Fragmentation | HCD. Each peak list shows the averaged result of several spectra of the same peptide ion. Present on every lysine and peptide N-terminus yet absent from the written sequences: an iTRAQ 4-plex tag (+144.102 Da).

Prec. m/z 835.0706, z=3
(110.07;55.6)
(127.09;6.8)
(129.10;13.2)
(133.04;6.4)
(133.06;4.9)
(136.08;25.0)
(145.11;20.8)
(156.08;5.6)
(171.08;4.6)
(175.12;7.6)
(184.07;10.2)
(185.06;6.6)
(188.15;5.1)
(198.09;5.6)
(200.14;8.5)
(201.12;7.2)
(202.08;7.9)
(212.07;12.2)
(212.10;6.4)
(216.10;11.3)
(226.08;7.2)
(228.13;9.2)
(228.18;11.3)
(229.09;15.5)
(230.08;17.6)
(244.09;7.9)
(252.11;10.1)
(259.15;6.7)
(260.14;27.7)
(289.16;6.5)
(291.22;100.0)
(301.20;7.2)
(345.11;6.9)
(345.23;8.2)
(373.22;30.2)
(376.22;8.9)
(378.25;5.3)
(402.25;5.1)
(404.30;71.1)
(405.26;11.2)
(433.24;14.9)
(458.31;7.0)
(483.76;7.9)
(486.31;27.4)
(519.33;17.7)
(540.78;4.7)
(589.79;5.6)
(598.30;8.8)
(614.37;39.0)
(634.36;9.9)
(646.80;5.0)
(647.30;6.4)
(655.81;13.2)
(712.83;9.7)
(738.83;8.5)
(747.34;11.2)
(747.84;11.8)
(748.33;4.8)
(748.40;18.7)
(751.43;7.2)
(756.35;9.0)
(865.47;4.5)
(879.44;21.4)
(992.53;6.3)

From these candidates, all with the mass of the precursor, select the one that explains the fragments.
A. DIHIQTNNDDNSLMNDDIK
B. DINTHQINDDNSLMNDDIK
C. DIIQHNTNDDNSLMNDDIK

Option C, DIIQHNTNDDNSLMNDDIK. b and y ions matched to peaks: 17 for A, 15 for B and 21 for C.

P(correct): 99%
Fragment annotation: 291.22 [y1], 404.30 [y2], 519.33 [y3], 634.36 [y4], 748.40 [y5], 879.44 [y6], 992.53 [y7], 260.14 [b1], 373.22 [b2], 486.31 [b3], 614.37 [b4], 751.43 [b5], 376.22 [b5^2+], 865.47 [b6], 433.24 [b6^2+], 483.76 [b7^2+], 540.78 [b8^2+], 598.30 [b9^2+], 655.81 [b10^2+], 712.83 [b11^2+], 756.35 [b12^2+], 589.79 [b9-NH3^2+], 646.80 [b10-H2O^2+], 647.30 [b10-NH3^2+], 747.34 [b12-H2O^2+], 747.84 [b12-NH3^2+], 345.23 [a2], 458.31 [a3], 184.07 [NS-H2O internal], 198.09 [NT-H2O internal], 201.12 [SL internal], 202.08 [NS internal], 216.10 [NT internal], 230.08 [ND internal], 252.11 [HN internal], 345.11 [NDD internal], 110.07 [immonium H], 145.11 [cleaved tag], 748.33 [b12-NH3^2+ M+1]